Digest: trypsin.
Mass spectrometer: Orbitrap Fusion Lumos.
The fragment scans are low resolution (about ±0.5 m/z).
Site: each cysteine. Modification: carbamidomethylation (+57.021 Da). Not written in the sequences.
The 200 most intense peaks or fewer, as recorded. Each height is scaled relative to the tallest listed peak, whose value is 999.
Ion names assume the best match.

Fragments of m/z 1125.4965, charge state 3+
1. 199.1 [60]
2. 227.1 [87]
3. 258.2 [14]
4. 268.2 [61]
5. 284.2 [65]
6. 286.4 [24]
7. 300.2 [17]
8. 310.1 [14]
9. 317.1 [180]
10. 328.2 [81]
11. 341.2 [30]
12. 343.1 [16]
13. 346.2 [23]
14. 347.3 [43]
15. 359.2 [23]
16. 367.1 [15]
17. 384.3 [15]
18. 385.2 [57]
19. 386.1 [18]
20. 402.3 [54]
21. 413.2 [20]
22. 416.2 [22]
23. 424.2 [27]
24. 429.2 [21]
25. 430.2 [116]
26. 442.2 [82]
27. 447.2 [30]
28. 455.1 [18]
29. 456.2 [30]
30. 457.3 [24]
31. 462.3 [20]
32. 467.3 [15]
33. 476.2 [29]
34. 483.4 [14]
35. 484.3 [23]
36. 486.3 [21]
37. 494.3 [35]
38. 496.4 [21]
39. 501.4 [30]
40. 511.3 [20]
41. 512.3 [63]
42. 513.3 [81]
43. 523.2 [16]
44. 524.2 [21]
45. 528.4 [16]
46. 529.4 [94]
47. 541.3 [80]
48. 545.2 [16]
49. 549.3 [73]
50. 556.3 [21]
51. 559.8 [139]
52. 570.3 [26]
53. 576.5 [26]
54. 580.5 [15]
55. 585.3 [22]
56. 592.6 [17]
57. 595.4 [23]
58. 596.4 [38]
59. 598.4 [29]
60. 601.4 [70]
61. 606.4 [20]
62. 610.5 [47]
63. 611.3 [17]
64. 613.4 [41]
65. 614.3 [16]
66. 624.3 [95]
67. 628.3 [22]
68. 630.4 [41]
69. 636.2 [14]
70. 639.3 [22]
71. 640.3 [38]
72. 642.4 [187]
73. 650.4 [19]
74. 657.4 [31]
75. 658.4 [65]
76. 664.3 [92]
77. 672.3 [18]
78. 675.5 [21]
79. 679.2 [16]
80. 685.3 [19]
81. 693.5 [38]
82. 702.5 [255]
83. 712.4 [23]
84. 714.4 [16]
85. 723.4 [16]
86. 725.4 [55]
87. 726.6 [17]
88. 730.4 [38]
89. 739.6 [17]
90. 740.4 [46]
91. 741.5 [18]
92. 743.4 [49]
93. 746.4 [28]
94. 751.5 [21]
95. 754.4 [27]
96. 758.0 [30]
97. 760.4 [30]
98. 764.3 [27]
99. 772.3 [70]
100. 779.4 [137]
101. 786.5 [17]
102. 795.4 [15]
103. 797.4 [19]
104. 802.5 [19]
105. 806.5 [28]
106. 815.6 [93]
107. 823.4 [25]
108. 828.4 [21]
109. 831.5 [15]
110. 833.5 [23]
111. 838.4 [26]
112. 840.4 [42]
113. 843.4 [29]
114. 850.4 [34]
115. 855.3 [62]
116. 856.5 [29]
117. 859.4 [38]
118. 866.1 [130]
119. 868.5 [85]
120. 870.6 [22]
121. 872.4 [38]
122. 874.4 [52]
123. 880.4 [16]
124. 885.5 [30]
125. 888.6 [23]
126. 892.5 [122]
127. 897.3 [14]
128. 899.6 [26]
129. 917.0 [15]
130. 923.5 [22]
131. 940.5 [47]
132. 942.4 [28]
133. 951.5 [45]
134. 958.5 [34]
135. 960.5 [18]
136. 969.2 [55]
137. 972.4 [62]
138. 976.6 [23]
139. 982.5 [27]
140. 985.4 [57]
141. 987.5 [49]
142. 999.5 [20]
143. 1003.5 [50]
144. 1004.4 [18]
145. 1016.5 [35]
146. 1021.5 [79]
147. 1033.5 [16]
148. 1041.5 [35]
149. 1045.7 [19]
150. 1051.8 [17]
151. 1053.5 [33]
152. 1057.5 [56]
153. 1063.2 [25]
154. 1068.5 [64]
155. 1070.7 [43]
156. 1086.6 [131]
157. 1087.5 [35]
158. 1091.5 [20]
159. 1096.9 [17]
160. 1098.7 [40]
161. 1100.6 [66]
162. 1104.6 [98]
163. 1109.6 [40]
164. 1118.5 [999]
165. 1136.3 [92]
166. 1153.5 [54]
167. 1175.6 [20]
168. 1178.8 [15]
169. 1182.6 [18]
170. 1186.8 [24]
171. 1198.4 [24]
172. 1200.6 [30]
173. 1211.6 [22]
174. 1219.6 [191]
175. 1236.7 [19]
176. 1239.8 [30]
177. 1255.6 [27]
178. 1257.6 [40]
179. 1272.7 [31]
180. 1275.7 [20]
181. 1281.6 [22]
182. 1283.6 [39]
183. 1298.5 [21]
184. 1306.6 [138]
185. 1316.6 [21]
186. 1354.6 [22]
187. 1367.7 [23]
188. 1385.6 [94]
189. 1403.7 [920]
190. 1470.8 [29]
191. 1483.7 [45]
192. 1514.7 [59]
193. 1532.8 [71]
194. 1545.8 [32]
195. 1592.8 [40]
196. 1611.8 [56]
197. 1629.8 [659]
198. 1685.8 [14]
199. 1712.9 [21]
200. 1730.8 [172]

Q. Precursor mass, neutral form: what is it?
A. 3373.468 Da, from (m/z − 1.00728) × 3.

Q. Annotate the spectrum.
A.
347.3,y_3 +AEK
549.3,y_5 +SD
664.3,y_6 +D
779.4,y_7 +D
892.5,y_8 +I
1021.5,y_9 +E
1118.5,y_10 +P
559.8,y_10(2+)
1219.6,y_11 +T
1306.6,y_12 +S
1403.7,y_13 +P
702.5,y_13(2+)
1629.8,y_15 +PE
815.6,y_15(2+)
1730.8,y_16 +T
866.1,y_16(2+)
1136.3,y_22(2+)
317.1,b_3 +SND
430.2,b_4 +I
529.4,b_5 +V
658.4,b_6 +E
1104.6,b_10
1272.7,b_12 +PA
1385.6,y_13-18
1611.8,y_15-18
640.3,b_6-18
1086.6,b_10-18
1255.6,b_12-17

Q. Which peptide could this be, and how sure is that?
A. {"SNDIVETDETPADTGVTPEPSTPEIDDSDAEK": 0.99}

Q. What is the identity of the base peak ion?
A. Ion: y_10. m/z: 1118.5. Corresponds to the last 10 residues (PEIDDSDAEK), charge 1+.

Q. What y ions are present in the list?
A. y3, y5, y6, y7, y8, y9, y10, y11, y12, y13, y15, y16 and y22.